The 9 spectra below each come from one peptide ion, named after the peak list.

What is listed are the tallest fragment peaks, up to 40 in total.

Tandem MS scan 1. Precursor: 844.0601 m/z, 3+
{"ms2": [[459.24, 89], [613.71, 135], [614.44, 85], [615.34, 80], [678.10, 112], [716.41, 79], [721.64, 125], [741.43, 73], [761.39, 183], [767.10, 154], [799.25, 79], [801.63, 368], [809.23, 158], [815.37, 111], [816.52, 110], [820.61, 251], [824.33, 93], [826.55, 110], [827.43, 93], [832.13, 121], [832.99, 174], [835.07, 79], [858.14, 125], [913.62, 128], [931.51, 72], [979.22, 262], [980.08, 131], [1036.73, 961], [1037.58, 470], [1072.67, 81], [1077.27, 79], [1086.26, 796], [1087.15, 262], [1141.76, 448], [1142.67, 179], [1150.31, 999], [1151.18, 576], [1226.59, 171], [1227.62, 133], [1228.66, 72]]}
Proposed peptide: AC[Carbamidomethyl]QVDNQLC[Carbamidomethyl]SKPFQINYSTEK
Est. probability: 0.99
Alternatives: nothing close
PTMs: carbamidomethylation on C2 and carbamidomethylation on C9; Monoisotopic mass: 2529.1628 Da; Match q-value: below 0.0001
Peak annotations:
- b4, 459.24
- y10++, 613.71
- y11++, 678.10
- y12++, 721.64
- y6, 741.43
- b7-NH3, 799.25
- y13++, 801.63
- y20+++, 820.61
- y14++, 858.14
- y16++, 979.22
- y17++, 1036.73
- y18++, 1086.26
- y19++, 1150.31
- y10, 1226.59
- y10 isotope, 1227.62

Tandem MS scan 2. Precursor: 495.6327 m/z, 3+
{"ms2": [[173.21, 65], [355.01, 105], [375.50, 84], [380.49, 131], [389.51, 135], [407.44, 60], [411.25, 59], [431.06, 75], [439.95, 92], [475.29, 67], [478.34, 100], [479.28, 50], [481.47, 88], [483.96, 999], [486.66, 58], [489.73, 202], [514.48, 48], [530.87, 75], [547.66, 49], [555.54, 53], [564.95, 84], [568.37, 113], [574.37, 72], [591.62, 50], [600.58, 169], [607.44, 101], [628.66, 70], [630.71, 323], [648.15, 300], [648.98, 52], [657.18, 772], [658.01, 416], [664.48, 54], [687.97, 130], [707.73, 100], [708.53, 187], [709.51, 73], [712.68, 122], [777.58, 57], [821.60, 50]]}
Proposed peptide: ATLAHGLLTTVLFK
Est. probability: 0.99
Alternatives: nothing close
PTMs: none; Monoisotopic mass: 1483.8762 Da; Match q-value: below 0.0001
Peak annotations:
- b2, 173.21
- y6++, 355.01
- b8-H2O++, 380.49
- b8++, 389.51
- y3, 407.44
- y7++, 411.25
- b9++, 439.95
- b10-H2O++, 481.47
- precursor-H2O+++, 489.73
- b11-H2O++, 530.87
- y10++, 564.95
- y11++, 600.58
- y5, 607.44
- y12-H2O++, 648.15
- y12++, 657.18
- b7, 664.48
- y13++, 707.73
- y6, 708.53
- y6 isotope, 709.51
- b8, 777.58
- y7, 821.60

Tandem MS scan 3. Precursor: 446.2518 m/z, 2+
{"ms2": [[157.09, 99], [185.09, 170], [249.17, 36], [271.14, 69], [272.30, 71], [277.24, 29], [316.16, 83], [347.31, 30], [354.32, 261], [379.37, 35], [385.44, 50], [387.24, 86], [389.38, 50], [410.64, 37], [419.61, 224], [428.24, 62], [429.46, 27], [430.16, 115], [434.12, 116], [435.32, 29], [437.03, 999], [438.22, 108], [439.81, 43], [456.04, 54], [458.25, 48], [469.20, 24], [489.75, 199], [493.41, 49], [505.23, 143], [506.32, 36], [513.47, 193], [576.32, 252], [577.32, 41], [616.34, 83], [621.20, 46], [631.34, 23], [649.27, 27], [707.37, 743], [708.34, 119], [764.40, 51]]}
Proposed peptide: ALMAASSLK
Est. probability: 0.99
Alternatives: nothing close
PTMs: none; Monoisotopic mass: 890.4895 Da; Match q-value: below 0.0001
Peak annotations:
- a2, 157.09
- b2, 185.09
- b3, 316.16
- y3, 347.31
- y7++, 354.32
- b4, 387.24
- y4, 434.12
- y4 isotope, 435.32
- precursor-H2O++, 437.03
- b5, 458.25
- y5, 505.23
- y5 isotope, 506.32
- y6, 576.32
- y6 isotope, 577.32
- y7, 707.37
- y7 isotope, 708.34

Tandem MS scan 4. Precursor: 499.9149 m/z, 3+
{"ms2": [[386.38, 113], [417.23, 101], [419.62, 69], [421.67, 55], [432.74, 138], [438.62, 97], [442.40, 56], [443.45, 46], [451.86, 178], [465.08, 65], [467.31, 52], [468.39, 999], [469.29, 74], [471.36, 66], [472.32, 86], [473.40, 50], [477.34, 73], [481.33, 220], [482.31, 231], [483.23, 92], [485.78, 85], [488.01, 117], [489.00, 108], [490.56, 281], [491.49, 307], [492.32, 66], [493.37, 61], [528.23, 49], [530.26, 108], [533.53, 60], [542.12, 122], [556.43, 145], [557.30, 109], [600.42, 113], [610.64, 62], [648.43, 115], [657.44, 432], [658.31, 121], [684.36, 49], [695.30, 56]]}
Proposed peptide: AINSLPPM[Oxidation]QHMSR
Est. probability: 0.95
Alternatives: nothing close
PTMs: oxidation on M8; Monoisotopic mass: 1496.7228 Da; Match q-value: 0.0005
Peak annotations:
- b4, 386.38
- y7++, 451.86
- b5-H2O, 481.33
- b5-NH3, 482.31
- b5-NH3 isotope, 483.23
- y4, 530.26
- y10++, 600.42
- y11++, 657.44

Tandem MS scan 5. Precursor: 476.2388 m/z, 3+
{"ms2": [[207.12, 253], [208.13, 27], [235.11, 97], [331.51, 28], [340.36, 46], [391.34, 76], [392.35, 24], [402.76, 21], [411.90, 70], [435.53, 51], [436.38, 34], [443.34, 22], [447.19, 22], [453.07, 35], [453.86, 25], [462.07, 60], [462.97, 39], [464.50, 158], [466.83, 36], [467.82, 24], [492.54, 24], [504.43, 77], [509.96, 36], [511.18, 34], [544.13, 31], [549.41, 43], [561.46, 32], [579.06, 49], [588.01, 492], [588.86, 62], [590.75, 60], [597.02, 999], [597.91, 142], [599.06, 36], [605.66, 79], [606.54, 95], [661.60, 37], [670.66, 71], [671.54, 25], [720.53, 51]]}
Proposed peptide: SFAHTYDTIMLK
Est. probability: 0.99
Alternatives: nothing close
PTMs: none; Monoisotopic mass: 1425.6962 Da; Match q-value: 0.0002
Peak annotations:
- a2, 207.12
- b2, 235.11
- y3, 391.34
- y3 isotope, 392.35
- b7++, 411.90
- b4, 443.34
- y4, 504.43
- y9++, 561.46
- y10-H2O++, 588.01
- y10++, 597.02
- y6, 720.53

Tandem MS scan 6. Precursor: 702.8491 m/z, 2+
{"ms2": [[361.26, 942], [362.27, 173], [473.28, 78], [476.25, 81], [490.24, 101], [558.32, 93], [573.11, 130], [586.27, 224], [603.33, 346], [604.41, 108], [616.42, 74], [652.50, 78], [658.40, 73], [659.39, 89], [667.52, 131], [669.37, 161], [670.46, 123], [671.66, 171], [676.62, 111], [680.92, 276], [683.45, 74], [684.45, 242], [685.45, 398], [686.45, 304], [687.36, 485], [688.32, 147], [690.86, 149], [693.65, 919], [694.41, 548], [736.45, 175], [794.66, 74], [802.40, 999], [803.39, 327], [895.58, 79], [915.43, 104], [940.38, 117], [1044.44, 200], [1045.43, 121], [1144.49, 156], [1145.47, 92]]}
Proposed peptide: FLDNLTPQDWR
Est. probability: 0.99
Alternatives: nothing close
PTMs: none; Monoisotopic mass: 1403.6834 Da; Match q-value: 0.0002
Peak annotations:
- y2, 361.26
- y2 isotope, 362.27
- b4-NH3, 473.28
- y3, 476.25
- b4, 490.24
- y9++, 573.11
- b5-NH3 or y4-H2O, 586.27
- b5, 603.33
- y5-H2O, 683.45
- b6-NH3, 687.36
- b6-NH3 isotope, 688.32
- precursor-H2O++, 693.65
- y6, 802.40
- y6 isotope, 803.39
- y7, 915.43
- b9, 1044.44
- b9 isotope, 1045.43
- y9, 1144.49
- y9 isotope, 1145.47

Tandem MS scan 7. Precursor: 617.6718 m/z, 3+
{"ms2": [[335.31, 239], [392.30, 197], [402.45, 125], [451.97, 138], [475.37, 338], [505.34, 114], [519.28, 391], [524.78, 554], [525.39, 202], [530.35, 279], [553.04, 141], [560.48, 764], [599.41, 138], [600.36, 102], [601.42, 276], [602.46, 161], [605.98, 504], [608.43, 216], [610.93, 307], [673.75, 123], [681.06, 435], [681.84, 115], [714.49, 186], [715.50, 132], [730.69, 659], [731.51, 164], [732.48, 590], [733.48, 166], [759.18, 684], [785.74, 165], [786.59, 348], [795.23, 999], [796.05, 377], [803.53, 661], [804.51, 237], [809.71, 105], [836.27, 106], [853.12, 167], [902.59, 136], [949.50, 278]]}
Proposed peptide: KADGFPGYLVAINLGTSK
Est. probability: 0.99
Alternatives: nothing close
PTMs: none; Monoisotopic mass: 1849.9938 Da; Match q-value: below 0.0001
Peak annotations:
- y3, 335.31
- y4, 392.30
- y8++, 402.45
- y9++, 451.97
- b9++, 475.37
- y5, 505.34
- b5, 519.28
- b10++, 524.78
- b11++, 560.48
- b6-NH3, 599.41
- y6-H2O, 601.42
- y7-H2O, 714.49
- b14++, 730.69
- y7, 732.48
- y7 isotope, 733.48
- b15++, 759.18
- y8, 803.53
- y8 isotope, 804.51
- b16++, 809.71
- b17++ or y17-H2O++, 853.12
- y9, 902.59
- b9, 949.50

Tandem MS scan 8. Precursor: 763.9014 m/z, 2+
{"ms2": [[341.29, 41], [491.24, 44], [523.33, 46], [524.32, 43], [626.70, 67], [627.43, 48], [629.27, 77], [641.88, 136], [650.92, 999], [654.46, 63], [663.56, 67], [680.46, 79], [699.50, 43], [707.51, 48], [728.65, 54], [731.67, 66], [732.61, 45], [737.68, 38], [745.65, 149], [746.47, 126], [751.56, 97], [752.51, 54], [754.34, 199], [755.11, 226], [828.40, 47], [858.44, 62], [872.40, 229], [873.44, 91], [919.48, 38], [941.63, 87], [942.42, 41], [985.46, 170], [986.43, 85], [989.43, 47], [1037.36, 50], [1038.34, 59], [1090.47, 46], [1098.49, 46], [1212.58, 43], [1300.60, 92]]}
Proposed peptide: ILPLTMSSMTGTFK
Est. probability: 0.90
Alternatives: LSLNLLNETM[Oxidation]SFK with an M+1 precursor - 0.05
PTMs: none; Monoisotopic mass: 1525.7884 Da; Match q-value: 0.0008
Peak annotations, assuming the first:
- y12-H2O++, 641.88
- y12++, 650.92
- y13++, 707.51
- y7-NH3, 754.34
- precursor-H2O++, 755.11
- y8, 858.44
- y9, 989.43
- y10, 1090.47
- y12, 1300.60

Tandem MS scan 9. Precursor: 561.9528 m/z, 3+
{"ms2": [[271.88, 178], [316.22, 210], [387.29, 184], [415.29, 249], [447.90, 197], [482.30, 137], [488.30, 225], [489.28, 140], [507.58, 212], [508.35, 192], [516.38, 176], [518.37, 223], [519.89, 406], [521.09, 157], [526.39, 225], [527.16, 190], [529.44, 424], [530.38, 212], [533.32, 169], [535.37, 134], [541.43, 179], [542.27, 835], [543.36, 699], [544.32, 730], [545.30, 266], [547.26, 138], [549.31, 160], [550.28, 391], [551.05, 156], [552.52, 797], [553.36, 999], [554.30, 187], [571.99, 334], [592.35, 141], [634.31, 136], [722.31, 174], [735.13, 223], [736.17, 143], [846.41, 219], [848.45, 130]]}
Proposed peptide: LKEHEETFQPGVNR
Est. probability: 0.90
Alternatives: nothing close
PTMs: none; Monoisotopic mass: 1682.8376 Da; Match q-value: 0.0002
Peak annotations:
- y5++, 271.88
- y5, 542.27
- b9++, 571.99
- y12++, 722.31

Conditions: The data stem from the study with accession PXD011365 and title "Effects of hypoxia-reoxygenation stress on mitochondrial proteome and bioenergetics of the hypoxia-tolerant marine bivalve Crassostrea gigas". The sample was prepared from Magallana gigas. The study asks how hypoxia-reoxygenation stress changes mitochondrial function and the mitochondrial proteome and phosphoproteome of the hypoxia-tolerant Pacific oyster. Gill mitochondria from oysters exposed to normoxia (control), 24 h hypoxia, or hypoxia followed by 1 h reoxygenation were analysed. Total mitochondrial proteome (n=3 per condition) and phosphoprotein-enriched fractions (n=5 per condition) were measured. The peptides result from digestion with trypsin. Fragments were measured at unit resolution, so match them within 0.5 m/z.